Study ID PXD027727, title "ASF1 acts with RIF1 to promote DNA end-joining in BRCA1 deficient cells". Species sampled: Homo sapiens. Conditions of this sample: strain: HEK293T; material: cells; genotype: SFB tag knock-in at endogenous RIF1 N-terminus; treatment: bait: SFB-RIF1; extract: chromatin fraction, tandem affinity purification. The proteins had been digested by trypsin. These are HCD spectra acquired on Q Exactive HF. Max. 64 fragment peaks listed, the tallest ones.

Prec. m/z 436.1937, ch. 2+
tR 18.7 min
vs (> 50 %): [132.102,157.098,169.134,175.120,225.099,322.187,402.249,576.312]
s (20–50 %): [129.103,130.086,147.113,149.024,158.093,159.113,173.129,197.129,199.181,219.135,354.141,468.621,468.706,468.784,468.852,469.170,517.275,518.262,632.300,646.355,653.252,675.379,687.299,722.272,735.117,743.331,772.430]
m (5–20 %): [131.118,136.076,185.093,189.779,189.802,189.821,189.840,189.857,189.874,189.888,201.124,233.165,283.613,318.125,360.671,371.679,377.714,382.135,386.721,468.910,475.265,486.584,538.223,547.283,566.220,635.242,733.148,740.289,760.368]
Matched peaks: 132.102 (y1); 219.135 (y2); 687.299 (y6); 185.093 (b2); 538.223 (b5); 653.252 (b6); 740.289 (b7); 201.124 (y2-H2O); 635.242 (b6-H2O); 318.125 (b6-H2O++); 722.272 (b7-H2O); 157.098 (a2)
Possible identities:
1. SPSHEN[+0.9840]SI | 0.95
Molecular formula: C35H54N10O16
Monoisotopic mass: 870.3719 Da
Mass error: +1.1 ppm
Bonds covered: 4 of 7
Source protein: Telomere-associated protein RIF1 (RIF1, Q5UIP0)
Position in protein: 2465-2472
Taxon: Homo sapiens
Measured neutral mass: 870.373 Da